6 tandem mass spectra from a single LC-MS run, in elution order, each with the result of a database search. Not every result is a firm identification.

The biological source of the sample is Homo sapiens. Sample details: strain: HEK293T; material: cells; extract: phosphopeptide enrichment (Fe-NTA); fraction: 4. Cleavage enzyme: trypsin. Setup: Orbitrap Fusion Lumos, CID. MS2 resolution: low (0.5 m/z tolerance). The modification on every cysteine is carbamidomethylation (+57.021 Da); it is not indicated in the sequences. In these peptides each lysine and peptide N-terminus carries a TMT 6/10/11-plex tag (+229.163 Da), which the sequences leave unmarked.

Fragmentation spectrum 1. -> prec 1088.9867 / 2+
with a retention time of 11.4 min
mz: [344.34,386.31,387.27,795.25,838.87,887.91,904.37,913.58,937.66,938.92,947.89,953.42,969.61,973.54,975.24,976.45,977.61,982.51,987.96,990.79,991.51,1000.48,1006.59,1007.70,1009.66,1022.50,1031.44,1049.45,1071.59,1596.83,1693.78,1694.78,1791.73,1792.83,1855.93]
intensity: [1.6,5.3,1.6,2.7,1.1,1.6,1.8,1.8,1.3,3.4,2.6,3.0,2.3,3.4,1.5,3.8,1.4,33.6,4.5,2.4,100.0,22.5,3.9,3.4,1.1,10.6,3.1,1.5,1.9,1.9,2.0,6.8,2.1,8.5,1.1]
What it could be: {"RPPKS(+79.97)PEEEGQMS(+79.97)S": 0.65, "RPPKS(+79.97)PEEEGQMSS(+79.97)": 0.25}
The site of the modification is ambiguous.
Species: Homo sapiens
Measured neutral mass: 2175.959 Da
Peak labels, taking the likeliest candidate: b1 = 386.31, b1 isotope = 387.27, b9++ = 795.25, b4 = 937.66, y8 = 976.45, y8 isotope = 977.61, b13-H3PO4++ = 987.96, b5-H3PO4 = 1006.59, y12-H3PO4 = 1596.83, y13-H3PO4 = 1693.78, y12 = 1694.78, y13 = 1791.73

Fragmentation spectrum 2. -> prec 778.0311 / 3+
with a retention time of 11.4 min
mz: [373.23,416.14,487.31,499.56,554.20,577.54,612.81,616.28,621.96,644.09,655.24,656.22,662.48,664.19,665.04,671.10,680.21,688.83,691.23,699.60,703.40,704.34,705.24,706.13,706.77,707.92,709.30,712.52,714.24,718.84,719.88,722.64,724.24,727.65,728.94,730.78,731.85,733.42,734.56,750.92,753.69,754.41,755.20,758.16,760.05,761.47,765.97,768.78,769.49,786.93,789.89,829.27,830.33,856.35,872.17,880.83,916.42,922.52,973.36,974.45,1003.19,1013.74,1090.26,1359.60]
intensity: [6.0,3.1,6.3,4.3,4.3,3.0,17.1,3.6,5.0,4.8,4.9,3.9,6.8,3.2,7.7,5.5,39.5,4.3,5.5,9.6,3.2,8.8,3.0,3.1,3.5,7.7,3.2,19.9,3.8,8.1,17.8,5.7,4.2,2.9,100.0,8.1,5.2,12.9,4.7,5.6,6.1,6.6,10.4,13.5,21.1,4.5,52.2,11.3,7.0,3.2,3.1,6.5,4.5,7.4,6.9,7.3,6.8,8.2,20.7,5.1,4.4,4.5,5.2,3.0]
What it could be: {"SNVSSPATPTASSSSSTT(+79.97)PTR": 0.55, "SNVSSPATPTASSSS(+79.97)STTPTR": 0.20, "SNVSSPATPTASSSSST(+79.97)TPTR": 0.05, "SNVSSPATPTASSSSS(+79.97)TTPTR": 0.05}
The site of the modification is ambiguous.
Species: Homo sapiens
Measured neutral mass: 2331.071 Da
Peak labels, taking the likeliest candidate: y3 = 373.23, y4 = 554.20, b11-H2O++ = 612.81, y5 = 655.24, y13++ = 680.21, b5 = 704.34, b5 isotope = 705.24, y6-H2O = 724.24, y14++ = 730.78, y16-H3PO4++ or y15++ = 765.97, y7 = 829.27, y7 isotope = 830.33, y8 = 916.42, b8 = 973.36, b8 isotope = 974.45, y9 = 1003.19, y10 = 1090.26, y13 = 1359.60

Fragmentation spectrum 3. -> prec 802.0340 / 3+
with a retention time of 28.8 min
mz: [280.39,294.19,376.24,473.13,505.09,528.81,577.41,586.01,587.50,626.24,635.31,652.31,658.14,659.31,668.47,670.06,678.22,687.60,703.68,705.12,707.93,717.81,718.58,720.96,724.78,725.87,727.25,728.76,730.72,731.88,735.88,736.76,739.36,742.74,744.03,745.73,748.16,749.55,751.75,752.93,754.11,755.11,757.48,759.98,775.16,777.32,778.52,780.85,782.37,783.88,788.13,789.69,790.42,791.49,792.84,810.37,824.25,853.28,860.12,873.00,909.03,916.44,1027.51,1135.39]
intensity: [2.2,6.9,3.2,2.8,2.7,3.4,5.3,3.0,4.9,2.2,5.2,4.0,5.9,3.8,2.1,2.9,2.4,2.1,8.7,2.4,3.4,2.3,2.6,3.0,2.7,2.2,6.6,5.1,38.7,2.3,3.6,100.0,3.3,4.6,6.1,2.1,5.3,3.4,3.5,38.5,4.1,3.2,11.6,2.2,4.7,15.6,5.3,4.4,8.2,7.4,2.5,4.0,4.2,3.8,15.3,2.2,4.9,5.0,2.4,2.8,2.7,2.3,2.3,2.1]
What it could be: {"KPSTS(+79.97)DDS(+79.97)DSNFEK": 0.75, "KPSTS(+79.97)DDSDS(+79.97)NFEK": 0.05, "KPS(+79.97)TSDDS(+79.97)DSNFEK": 0.05}
The site of the modification is ambiguous.
Species: Homo sapiens
Measured neutral mass: 2403.080 Da
Peak labels, taking the likeliest candidate: y1 = 376.24, b6-H3PO4++ = 528.81, b1 = 587.50, y3 = 652.31, b8-H3PO4++ = 670.06, y10-H3PO4++ = 717.81, b9-H3PO4++ = 727.25, y7 = 1135.39

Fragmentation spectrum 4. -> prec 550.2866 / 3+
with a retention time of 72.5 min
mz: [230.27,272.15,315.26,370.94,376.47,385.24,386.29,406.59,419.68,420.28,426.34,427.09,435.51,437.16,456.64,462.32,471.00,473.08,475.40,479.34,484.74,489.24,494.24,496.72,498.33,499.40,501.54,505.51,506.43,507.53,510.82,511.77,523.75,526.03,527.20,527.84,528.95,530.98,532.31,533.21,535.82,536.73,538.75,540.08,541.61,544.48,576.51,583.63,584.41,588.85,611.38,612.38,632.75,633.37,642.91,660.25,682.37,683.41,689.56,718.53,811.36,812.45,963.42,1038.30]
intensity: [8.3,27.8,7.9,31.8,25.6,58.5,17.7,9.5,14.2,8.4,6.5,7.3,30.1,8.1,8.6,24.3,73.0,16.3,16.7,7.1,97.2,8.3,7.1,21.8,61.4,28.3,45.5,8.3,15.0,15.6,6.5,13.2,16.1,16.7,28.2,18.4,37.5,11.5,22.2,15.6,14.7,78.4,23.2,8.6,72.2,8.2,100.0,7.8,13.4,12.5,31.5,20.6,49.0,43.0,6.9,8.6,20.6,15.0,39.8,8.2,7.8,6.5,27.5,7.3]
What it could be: {"SES(+79.97)PQEALLLPR": 0.70, "S(+79.97)ESPQEALLLPR": 0.15}
The site of the modification is ambiguous.
Species: Homo sapiens
Measured neutral mass: 1647.838 Da
Peak labels, taking the likeliest candidate: y2 = 272.15, y3 = 385.24, y3 isotope = 386.29, b6-H3PO4++ = 435.51, b6-H2O++ = 475.40, y4 = 498.33, b8-H3PO4++ = 527.20, prec-H2O+++ = 544.48, b8++ = 576.51, b9-H3PO4++ = 583.63, y5 = 611.38, b9++ = 632.75, y6 = 682.37, b10++ = 689.56, y7 = 811.36, b7 = 1038.30

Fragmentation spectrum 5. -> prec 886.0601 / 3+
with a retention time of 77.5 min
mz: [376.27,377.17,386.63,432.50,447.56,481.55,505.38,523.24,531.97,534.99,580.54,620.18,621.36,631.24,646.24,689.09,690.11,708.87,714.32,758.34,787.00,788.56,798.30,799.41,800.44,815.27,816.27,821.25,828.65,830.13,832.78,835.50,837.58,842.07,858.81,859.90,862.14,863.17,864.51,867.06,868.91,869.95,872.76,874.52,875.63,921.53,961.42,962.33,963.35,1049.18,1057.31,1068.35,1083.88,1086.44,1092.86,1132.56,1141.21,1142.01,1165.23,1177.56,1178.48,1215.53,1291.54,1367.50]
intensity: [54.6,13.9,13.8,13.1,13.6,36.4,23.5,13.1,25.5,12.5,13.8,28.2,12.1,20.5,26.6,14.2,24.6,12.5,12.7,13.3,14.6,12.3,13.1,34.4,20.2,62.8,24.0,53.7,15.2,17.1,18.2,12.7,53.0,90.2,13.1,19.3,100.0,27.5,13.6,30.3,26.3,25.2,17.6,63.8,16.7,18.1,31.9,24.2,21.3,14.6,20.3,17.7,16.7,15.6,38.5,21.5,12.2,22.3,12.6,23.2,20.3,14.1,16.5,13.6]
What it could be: {"TSAAACAVTDLSDDS(+79.97)DFDEK": 0.55, "TSAAACAVTDLS(+79.97)DDSDFDEK": 0.35}
The site of the modification is ambiguous.
Species: Homo sapiens
Measured neutral mass: 2655.158 Da
Peak labels, taking the likeliest candidate: y1 = 376.27, y1 isotope = 377.17, y2 = 505.38, y3 = 620.18, y3 isotope = 621.36, b5 = 631.24, y11++ = 798.30, y12-H3PO4++ = 799.41, b8 = 961.42, b8 isotope = 962.33, y16++ or y6 = 1049.18, b19++ = 1141.21, b10 = 1177.56, b10 isotope = 1178.48

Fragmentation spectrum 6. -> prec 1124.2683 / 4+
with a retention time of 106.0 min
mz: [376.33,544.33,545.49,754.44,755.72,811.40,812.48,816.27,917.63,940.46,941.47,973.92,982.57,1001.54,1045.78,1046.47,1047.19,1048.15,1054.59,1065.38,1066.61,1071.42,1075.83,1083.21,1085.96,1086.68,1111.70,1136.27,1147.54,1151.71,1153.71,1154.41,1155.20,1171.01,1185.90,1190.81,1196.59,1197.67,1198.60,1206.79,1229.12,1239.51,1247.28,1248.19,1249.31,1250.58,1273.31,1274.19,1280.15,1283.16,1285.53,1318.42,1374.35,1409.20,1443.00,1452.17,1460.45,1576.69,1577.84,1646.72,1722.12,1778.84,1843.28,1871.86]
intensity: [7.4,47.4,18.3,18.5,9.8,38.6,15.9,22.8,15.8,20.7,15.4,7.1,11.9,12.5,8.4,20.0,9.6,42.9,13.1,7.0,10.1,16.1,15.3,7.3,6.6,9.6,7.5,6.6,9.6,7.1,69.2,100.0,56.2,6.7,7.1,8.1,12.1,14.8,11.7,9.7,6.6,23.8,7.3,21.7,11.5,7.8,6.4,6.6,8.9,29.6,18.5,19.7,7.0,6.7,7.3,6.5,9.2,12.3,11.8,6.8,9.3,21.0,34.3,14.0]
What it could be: {"YDVDLSLTTQDTEHDMVISTS(+79.97)PSGGS(+79.97)EADIEGPLPAK": 0.25, "YDVDLSLTTQDTEHDMVISTS(+79.97)PS(+79.97)GGSEADIEGPLPAK": 0.15, "YDVDLS(+79.97)LTTQDTEHDMVISTS(+79.97)PSGGSEADIEGPLPAK": 0.05, "YDVDLSLTTQDTEHDMVIS(+79.97)TS(+79.97)PSGGSEADIEGPLPAK": 0.05}
The site of the modification is ambiguous.
Measured neutral mass: 4493.044 Da
Peak labels, taking the likeliest candidate: y1 = 376.33, y3 = 544.33, y3 isotope = 545.49, y5 = 754.44, y6 = 811.40, y6 isotope = 812.48, y16++ = 917.63, y7 = 940.46, y7 isotope = 941.47, y19-H2O++ = 1085.96, y28+++ or y19-NH3++ = 1086.68, b18++ = 1153.71, y10 = 1239.51, b23-H3PO4++ = 1374.35